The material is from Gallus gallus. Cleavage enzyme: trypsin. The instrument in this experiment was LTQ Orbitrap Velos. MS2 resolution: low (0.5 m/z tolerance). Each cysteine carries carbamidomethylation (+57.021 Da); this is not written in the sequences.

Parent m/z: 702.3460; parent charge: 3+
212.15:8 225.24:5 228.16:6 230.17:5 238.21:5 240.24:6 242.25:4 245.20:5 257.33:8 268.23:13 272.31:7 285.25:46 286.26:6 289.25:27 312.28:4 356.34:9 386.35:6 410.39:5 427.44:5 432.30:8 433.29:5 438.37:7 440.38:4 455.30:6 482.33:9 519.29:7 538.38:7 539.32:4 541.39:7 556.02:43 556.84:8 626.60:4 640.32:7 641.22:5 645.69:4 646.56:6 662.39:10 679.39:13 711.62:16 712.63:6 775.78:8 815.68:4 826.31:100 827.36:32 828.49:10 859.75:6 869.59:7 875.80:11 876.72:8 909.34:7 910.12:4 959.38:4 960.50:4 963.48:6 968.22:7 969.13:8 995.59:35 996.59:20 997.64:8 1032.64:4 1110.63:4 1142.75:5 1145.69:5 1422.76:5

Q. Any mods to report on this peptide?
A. None.

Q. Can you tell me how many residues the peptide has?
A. Residue count: 18.

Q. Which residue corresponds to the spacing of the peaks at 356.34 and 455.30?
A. It works out to 98.96, which fits valine (V) (residue mass 99.07).

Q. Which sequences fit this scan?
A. AVGQVTKPVDFHFCTENR
How sure: very high
Alternatives: none

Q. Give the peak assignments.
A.
b3	228.16
y2	289.25
b4	356.34
b5-NH3	438.37
b5	455.30
y7++	482.33
y4	519.29
b6-H2O	538.38
y8++	556.02
y5-NH3	662.39
y5	679.39
y11++	711.62
y6	826.31
y6 M+1	827.36
y14++	875.80
y7	963.48
y16++	968.22
b10	995.59
b10 M+1	996.59
y8	1110.63
b11	1142.75